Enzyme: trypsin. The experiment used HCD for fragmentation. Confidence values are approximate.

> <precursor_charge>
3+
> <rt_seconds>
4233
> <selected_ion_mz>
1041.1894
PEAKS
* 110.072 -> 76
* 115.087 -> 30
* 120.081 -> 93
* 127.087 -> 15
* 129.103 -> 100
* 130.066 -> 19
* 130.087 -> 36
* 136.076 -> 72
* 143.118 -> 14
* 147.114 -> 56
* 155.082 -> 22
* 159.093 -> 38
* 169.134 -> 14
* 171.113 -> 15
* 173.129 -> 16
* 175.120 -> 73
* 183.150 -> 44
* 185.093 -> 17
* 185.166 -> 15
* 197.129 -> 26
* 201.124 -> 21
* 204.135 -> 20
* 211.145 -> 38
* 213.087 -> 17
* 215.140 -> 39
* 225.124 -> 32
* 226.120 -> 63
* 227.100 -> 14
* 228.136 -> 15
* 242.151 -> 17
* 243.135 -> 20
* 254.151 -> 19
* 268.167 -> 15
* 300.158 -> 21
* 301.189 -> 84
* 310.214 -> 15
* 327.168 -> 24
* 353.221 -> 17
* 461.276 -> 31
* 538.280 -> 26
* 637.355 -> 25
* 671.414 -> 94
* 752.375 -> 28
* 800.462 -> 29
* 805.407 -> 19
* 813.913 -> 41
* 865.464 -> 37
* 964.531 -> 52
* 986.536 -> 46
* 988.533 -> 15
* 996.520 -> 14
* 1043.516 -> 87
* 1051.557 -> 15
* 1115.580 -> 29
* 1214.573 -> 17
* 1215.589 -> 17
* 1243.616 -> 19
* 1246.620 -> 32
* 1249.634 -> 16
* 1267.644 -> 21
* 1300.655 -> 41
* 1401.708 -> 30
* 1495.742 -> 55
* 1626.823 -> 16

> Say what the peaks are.
147.114: y1; 461.276: y5; 671.414: y7; 800.462: y8; 986.536: y9; 1115.580: y10; 1300.655: y12; 1401.708: y13; 1626.823: y15; 813.913: y15++; 538.280: b4; 637.355: b5; 752.375: b6; 865.464: b7; 964.531: b8; 1051.557: b9; 1267.644: b11; 1495.742: b13; 129.103: y1-H2O; 130.087: y1-NH3; 805.407: y15-NH3++; 1249.634: b11-H2O; 143.118: internal-AV-CO; 171.113: internal-AV; 173.129: internal-IS-CO; 183.150: internal-PI-CO; 185.093: internal-DP-CO; 201.124: internal-IS; 211.145: internal-PI; 213.087: internal-DP; 215.140: internal-EL-CO; 225.124: internal-EL-H2O; 226.120: internal-PQ; 228.136: internal-GAV; 243.135: internal-EL; 327.168: internal-PQT; 110.072: Imm-H; 159.093: Imm-W

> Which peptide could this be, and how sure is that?
TWLHVDLVSSELDPQTGQEWEPISGAVK (99%)
Further peaks fit a co-eluting peptide: GPLENLADHLADPVNNNAWSYATNFVPGK [z=3] - 155.082: b2; 204.135: y2; 268.167: b3; 301.189: y3; 996.520: y9; 1246.620: b12